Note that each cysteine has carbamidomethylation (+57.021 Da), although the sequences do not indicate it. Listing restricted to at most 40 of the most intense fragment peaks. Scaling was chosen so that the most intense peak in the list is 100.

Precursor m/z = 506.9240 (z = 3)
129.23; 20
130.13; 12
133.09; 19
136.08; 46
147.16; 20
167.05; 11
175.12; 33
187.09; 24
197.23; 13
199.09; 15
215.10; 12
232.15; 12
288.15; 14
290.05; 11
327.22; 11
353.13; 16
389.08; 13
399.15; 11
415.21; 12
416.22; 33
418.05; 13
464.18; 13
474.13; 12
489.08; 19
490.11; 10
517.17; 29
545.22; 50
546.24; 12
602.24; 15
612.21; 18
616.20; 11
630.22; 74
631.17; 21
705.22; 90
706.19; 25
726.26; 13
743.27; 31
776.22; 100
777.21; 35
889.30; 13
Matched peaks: 175.12 [y1] | 288.15 [y2] | 416.22 [y3] | 545.22 [y4] | 705.22 [y5] | 353.13 [y5++] | 776.22 [y6] | 389.08 [y6++] | 889.30 [y7] | 517.17 [b5] | 630.22 [b6] | 743.27 [b7] | 616.20 [b11++] | 199.09 [b2-NH3] | 612.21 [b6-H2O] | 726.26 [b7-NH3] | 546.24 [y4 iso1] | 631.17 [b6 iso1] | 706.19 [y5 iso1] | 777.21 [y6 iso1]
What it could be:
- KSN(+0.98)GELLACEQIR | 0.99
Matched intensity: 67%; Neutral mass: 1517.750 Da; Order not shown by the fragments: K1-E5

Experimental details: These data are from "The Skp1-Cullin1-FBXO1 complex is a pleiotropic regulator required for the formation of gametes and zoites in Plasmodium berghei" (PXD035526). The sample was sourced from Plasmodium berghei anka. Experimental condition: strain: ANKA; extract: anti-HA co-immunoprecipitation. Fragments were measured at unit resolution, so match them within 0.5 m/z.